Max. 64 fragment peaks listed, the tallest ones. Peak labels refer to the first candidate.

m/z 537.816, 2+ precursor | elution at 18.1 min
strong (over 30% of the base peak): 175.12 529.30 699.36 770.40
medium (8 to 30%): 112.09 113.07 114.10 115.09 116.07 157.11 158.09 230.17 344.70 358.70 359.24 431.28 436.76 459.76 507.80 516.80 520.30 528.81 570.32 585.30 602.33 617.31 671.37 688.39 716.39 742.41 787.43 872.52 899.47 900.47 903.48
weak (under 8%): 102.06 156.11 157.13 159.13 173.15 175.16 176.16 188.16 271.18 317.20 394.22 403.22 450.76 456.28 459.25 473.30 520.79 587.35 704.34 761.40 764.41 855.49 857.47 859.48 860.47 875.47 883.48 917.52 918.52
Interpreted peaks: 175.12 y1, 359.24 y3, 602.33 y5, 317.20 b1, 473.30 b2, 587.35 b3, 716.39 b4, 358.70 b4 2+, 787.43 b5, 394.22 b5 2+, 450.76 b6 2+, 157.11 y1-H2O, 158.09 y1-NH3, 271.18 y2-NH3, 585.30 y5-NH3, 456.28 b2-NH3, 570.32 b3-NH3, 699.36 b4-NH3, 770.40 b5-NH3, 883.48 b6-NH3, 688.39 a4, 528.81 precursor-H2O 2+, 529.30 precursor-NH3 2+, 102.06 Imm-E, 112.09 Imm-R-NH3, 230.17 intact tag
Likeliest peptide: [TMT6plex]-SRNEAIR
Certainty: 50%
Lower-ranked matches: [TMT6plex]-SRNEALR (confidence 50%)

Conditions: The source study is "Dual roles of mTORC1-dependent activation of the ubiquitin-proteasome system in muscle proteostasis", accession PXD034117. The sample comes from Mus musculus. Recorded for this sample: material: skeletal muscle. Digestion: trypsin. Tandem mass spectra were obtained on Q Exactive HF.